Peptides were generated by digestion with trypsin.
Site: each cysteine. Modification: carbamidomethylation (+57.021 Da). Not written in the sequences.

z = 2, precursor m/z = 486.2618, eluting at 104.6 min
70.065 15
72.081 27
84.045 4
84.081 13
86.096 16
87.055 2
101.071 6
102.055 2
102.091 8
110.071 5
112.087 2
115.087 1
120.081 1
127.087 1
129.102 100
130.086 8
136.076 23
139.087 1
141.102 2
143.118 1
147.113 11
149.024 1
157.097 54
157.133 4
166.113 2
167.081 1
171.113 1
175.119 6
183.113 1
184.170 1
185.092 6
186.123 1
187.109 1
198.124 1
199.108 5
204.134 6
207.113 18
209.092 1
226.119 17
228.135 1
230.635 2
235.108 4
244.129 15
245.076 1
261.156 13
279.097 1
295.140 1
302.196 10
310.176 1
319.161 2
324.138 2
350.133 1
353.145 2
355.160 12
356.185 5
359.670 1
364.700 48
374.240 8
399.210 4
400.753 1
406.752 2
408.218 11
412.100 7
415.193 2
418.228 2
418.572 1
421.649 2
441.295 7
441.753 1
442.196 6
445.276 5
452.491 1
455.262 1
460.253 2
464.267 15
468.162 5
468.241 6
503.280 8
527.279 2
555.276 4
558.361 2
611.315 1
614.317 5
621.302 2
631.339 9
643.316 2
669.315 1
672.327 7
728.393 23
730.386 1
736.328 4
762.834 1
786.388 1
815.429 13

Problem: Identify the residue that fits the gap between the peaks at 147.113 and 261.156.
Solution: Between the peaks lies a gap of 114.043, matching asparagine (N), for which the residue mass is 114.043.

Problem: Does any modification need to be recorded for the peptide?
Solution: Modifications to report: none.

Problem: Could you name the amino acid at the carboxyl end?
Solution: Lysine, i.e. K.

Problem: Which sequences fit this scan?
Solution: GVSPQEINK, probability 0.99

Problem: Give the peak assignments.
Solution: y(1)+ (147.113), y(2)+ (261.156), y(3)+ (374.240), y(4)+ (503.280), y(5)+ (631.339), y(6)+ (728.393), y(6)++ (364.700), y(7)+ (815.429), y(7)++ (408.218), b(2)+ (157.097), b(3)+ (244.129), y(1)-NH3+ (130.086), y(5)-NH3+ (614.317), y(6)-NH3++ (356.185), y(7)-H2O++ (399.210), b(2)-H2O+ (139.087), b(3)-H2O+ (226.119), a(2)+ (129.102), internal SP-H2O (167.081), internal SP (185.092), internal VS (187.109), internal IN (228.135), internal PQE (355.160), internal SPQE (442.196), internal PQEI (468.241), imm P (70.065), imm V (72.081), imm E-H2O (84.045), imm K-NH3 (84.081), imm L/I (86.096), imm N (87.055), imm Q (101.071), imm E (102.055)

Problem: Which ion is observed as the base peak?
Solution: m/z 129.102 is a(2)+: the first 2 residues (GV), charge 1+, minus CO.